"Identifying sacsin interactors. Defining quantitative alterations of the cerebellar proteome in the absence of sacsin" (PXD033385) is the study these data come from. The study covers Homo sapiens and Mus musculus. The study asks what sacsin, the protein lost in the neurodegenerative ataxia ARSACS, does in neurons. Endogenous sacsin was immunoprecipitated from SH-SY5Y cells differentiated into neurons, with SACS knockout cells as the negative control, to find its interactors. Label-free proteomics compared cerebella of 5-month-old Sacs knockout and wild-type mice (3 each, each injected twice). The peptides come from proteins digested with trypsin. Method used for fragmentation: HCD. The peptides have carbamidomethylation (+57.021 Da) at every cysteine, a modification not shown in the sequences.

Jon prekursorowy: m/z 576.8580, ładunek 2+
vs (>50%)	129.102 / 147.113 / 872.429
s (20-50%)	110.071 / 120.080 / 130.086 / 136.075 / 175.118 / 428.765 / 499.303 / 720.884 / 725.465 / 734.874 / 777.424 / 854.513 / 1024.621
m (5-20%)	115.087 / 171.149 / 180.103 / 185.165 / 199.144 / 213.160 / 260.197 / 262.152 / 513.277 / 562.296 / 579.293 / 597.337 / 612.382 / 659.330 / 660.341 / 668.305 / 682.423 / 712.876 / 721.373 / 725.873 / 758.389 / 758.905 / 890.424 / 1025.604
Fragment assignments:
y1+ +R	175.118
y4+ +PQV	499.303
y5+ +I	612.382
y6+ +L	725.465
y7+ +E	854.513
y9+ +GI	1024.621
Match: KGIELIPQVR
Conf.: 99%
Calculated mass: 1151.7026 Da | Intensity explained: 19% | Bonds covered: 6 of 9 | Precursor neutral mass: 1151.701 Da